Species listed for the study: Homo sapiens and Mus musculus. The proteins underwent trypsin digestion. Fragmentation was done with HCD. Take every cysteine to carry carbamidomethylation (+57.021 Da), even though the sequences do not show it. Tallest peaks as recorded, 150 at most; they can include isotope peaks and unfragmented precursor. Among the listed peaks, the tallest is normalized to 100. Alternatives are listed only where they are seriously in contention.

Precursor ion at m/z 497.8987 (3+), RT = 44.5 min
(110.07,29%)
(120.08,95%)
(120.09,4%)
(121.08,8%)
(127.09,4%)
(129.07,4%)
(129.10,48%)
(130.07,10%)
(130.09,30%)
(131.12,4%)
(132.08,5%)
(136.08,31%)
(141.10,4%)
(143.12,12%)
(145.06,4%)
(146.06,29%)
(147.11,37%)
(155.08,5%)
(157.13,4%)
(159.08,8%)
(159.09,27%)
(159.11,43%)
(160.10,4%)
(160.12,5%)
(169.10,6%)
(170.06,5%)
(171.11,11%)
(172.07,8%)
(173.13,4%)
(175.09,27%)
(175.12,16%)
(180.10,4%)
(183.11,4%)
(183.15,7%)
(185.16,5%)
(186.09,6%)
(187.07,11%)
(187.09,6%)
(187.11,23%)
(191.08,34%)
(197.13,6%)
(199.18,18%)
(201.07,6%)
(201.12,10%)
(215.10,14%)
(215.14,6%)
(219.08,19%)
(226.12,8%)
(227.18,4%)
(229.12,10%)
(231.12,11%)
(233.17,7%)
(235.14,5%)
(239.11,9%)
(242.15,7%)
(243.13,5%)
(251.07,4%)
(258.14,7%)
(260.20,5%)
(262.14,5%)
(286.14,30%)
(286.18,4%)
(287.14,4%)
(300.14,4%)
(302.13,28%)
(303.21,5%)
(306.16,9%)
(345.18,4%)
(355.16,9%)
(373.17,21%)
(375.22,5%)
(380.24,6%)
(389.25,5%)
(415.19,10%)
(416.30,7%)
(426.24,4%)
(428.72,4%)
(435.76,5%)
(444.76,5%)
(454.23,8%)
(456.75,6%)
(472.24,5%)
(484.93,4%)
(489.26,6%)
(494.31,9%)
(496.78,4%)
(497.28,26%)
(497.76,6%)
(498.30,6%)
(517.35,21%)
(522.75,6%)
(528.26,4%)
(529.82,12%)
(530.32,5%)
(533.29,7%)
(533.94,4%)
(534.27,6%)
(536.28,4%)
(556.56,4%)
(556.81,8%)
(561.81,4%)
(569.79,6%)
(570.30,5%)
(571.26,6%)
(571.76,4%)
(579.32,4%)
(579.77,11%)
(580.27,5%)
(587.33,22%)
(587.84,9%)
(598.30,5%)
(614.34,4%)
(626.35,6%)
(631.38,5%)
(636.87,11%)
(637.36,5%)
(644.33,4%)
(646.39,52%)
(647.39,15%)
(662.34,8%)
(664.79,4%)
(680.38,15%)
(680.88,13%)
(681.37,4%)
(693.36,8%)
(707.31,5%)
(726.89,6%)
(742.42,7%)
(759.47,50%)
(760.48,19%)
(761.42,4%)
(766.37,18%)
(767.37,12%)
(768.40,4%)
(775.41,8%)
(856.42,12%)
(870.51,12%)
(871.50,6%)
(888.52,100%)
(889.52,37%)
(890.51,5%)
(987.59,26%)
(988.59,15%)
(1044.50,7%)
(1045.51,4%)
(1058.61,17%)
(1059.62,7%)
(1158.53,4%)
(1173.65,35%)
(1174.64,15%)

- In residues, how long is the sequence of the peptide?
  The peptide is 11 residues long.

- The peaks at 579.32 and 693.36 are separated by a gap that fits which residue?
  A difference of 114.04 is observed; it matches asparagine (N), residue mass 114.04.

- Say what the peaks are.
  y1 = 147.11 | y4 = 579.32 | y5 = 693.36 | y6 = 856.42 | y6 2+ = 428.72 | y8 = 1044.50 | y8 2+ = 522.75 | y9 = 1158.53 | y9 2+ = 579.77 | y1-H2O = 129.10 | y1-NH3 = 130.09 | y2-H2O = 258.14 | y2-NH3 2+ = 130.07 | y9-NH3 2+ = 571.26 | a2 = 306.16 | imm(F) = 120.08 | imm(Y) = 136.08 | imm(W) = 159.09 | imm(F) 13C = 121.08 | imm(W) 13C = 160.10 | y9-NH3 2+ 13C = 571.76 | y9 2+ 13C = 580.27 | y8 13C = 1045.51

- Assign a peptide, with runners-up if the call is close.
  1. FWNGMYNRFEK: very strong
Likely also present: MSVDAVEIETLRK (3+), giving b2 = 219.08 | y2 = 303.21 | y3 = 416.30 | y4 = 517.35 | y5 = 646.39 | y6 = 759.47 | y7 = 888.52 | y9 = 1058.61 | y10 = 1173.65